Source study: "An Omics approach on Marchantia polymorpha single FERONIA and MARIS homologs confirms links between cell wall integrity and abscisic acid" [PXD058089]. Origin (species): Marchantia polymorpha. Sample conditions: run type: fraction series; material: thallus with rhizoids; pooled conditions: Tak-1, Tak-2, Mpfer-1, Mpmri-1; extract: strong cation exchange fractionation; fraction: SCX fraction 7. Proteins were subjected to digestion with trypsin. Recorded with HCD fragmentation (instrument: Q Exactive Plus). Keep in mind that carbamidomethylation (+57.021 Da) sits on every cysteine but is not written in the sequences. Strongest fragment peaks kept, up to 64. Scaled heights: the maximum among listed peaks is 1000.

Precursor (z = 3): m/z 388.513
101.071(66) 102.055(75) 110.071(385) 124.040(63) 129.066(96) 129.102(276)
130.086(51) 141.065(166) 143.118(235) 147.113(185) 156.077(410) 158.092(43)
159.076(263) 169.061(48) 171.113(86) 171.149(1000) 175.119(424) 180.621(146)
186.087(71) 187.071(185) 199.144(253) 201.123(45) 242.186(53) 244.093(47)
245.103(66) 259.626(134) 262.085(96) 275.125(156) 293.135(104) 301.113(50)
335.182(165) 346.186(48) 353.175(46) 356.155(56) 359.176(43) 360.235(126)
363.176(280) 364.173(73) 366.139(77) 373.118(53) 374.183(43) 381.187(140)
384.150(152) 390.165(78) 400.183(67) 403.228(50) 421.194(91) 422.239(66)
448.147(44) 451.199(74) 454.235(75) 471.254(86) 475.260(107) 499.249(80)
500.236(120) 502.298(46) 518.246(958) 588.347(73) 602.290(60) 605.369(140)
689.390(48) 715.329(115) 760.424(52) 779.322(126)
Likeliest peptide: VVGEGGM[Oxidation]PGAHH
P(correct): 99%
Mods: oxidation on M7
Monoisotopic mass: 1162.5189 Da
Cleavages seen: 8 of 11
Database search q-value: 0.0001
Protein: Uncharacterized protein (AXG93_593s1060, A0A176WP85)
Residues: 150-161
Taxon: Marchantia polymorpha
Measured neutral mass: 1162.517 Da
Order not fixed by the main ion series: G3-E4
Annotation: y1 = 156.08 | y2 = 293.14 | y3 = 364.17 | y4 = 421.19 | y5 = 518.25 | y5^2 = 259.63 | y8 = 779.32 | y8^2 = 390.17 | b2 = 199.14 | b6 = 499.25 | y2-H2O = 275.13 | y8-CH4SO = 715.33 | a2 = 171.15 | a6 = 471.25 | int(GA-CO) = 101.07 | int(GA) = 129.07 | int(GE-CO) = 159.08 | int(GE-H2O) = 169.06 | int(GE) = 187.07 | int(GEG) = 244.09 | int(GGM[Oxidation]) = 262.09 | int(GEGG) = 301.11 | int(PGAH) = 363.18 | E immonium = 102.06 | H immonium = 110.07